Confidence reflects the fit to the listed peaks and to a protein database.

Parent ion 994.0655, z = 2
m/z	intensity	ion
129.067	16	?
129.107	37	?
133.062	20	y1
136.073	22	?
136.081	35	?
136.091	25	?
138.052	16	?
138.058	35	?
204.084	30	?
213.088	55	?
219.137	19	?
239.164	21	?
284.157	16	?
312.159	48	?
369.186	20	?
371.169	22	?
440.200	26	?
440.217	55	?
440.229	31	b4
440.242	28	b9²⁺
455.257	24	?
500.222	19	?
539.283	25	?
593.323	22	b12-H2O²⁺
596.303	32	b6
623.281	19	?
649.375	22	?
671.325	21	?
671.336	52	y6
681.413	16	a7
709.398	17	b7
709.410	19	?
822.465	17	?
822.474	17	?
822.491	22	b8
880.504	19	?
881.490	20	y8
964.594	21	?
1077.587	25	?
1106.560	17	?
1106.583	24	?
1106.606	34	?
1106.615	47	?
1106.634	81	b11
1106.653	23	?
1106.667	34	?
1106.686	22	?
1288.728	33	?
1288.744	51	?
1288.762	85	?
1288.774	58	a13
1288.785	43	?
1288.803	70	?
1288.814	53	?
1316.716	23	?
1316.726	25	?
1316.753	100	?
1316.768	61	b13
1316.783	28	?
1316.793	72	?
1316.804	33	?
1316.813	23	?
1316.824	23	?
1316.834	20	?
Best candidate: APRDGVIIGLNPLPDVQVN [very likely, 90%]
Modified residues: none
Elemental formula: C88H147N25O27
Monoisotopic mass: 1986.0898 Da
Error: +13.4 ppm
Share of listed intensity explained: 22%
Bond coverage: 8 of 18
From protein: Solute carrier family 38 member 10 (SLC38A10, Q9HBR0)
Neutral mass: 1986.116 Da
Order not fixed by the main ion series: A1-D4, G5-V6, L10-N11, P12-L13, P14-V18

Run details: The origin of the sample is Homo sapiens. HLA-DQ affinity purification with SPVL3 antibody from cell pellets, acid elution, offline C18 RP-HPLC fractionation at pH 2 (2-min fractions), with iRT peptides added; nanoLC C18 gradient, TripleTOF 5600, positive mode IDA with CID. Recorded for this sample: run type: fraction series; strain: IHW09072; material: HLA-homozygous B lymphoblastoid cells; medium: RPMI with 15% fetal bovine serum and sodium pyruvate; extract: HLA-DQ-bound peptides (SPVL3 antibody affinity eluate); fraction: RP-HPLC fraction 24. No protease step here; the peptides were measured undigested. Instrument: TripleTOF 5600.